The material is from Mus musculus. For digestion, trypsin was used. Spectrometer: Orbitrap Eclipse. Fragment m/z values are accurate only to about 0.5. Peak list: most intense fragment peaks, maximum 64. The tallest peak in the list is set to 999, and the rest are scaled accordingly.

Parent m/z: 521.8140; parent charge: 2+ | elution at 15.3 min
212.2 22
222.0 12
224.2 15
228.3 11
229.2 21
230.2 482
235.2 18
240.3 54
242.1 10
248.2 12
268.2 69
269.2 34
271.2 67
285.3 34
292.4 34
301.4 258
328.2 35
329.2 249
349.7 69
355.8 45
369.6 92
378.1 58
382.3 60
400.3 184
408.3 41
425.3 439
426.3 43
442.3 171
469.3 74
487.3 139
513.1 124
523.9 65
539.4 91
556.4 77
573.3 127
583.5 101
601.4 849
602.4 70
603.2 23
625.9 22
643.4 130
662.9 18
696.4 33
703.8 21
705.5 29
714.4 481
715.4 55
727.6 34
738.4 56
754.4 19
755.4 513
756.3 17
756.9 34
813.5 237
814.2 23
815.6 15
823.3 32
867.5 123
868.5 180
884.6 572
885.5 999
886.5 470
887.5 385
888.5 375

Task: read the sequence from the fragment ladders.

For precursor m/z 521.8140 and charge 2+: neutral mass 1041.613 Da.

y ions: C-terminus first, starting mass water plus a proton (19.018):
y? 442.3: +423.3 = an unread stretch
y? 556.4: +114.1 = N
y? 643.4: +87.0 = S
y? 714.4: +71.0 = A
Last y -> MH+ (whole peptide): 328.2 = V with the terminal +229.16

b ions in order from the N-terminus, measured from a proton (1.007):
b1 329.2: +328.2 = V with the terminal +229.16
b2 400.3: +71.1 = A
b3 487.3: +87.0 = S
b4 601.4: +114.1 = N
b6 755.4: +154.0 = a mass that would fit G + P
b7 868.5: +113.1 = L/I
Between the last b ion and the whole peptide (MH+ - H2O): 156.1 = R

Sequence with mass gaps: (+229.16)-VASN<154.0>LR. L stands for leucine or isoleucine, which have the same mass.

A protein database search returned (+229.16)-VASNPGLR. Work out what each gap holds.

The gap of 154.0 is PG, calculated 154.074.
Total: 1041.613 Da calculated, 1041.613 Da from the precursor.

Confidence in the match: confident, 99%
Ions assigned: y2-NH3 (271.2); a1 (301.4); y3-NH3 (328.2); b1 (329.2); b2-H2O (382.3); b2 (400.3); y4 (442.3); b3-H2O (469.3); b3 (487.3); p-H2O^2 (513.1); y5 (556.4); b4-H2O (583.5); b4 (601.4); b4 iso1 (602.4); y6 (643.4); y7-H2O (696.4); y7 (714.4); y7 iso1 (715.4); b6-NH3 (738.4); b6 (755.4); b6 iso1 (756.3); b7 (868.5)